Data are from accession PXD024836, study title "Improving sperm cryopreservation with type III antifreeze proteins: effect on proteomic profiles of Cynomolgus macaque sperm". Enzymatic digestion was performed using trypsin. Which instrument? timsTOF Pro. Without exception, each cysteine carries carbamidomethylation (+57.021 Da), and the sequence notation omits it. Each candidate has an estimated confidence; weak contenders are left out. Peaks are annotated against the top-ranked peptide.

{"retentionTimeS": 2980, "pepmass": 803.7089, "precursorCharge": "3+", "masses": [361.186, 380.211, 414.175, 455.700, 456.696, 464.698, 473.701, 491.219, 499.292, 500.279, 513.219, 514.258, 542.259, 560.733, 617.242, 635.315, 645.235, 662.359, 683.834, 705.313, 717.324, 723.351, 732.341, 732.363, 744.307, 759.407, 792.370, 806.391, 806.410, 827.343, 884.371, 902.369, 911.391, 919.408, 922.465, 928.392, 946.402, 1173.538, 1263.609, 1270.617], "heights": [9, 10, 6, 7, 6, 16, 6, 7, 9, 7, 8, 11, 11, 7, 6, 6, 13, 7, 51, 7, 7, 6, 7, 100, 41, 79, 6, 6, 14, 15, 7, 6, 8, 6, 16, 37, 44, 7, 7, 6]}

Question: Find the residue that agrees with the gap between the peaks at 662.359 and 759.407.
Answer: With a residue mass of 97.053, proline (P) matches the gap of 97.048.

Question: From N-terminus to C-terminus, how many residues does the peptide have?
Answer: Number of residues: 21.

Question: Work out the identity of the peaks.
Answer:
* 499.292 = y4
* 662.359 = y5
* 759.407 = y6
* 380.211 = y6 2+
* 922.465 = y7
* 635.315 = y10 2+
* 683.834 = y11 2+
* 732.363 = y12 2+
* 414.175 = b4
* 645.235 = b6
* 744.307 = b7
* 946.402 = b9
* 723.351 = y12-H2O 2+
* 827.343 = b8-H2O
* 928.392 = b9-H2O
* 617.242 = a6
* 542.259 = internal PPPSY
* 705.313 = internal PPPSYY

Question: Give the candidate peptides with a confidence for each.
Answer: PGMQCAVTTPPPSYYPYPNLR
Match confidence: 99%

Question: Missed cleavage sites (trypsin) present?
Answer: Zero.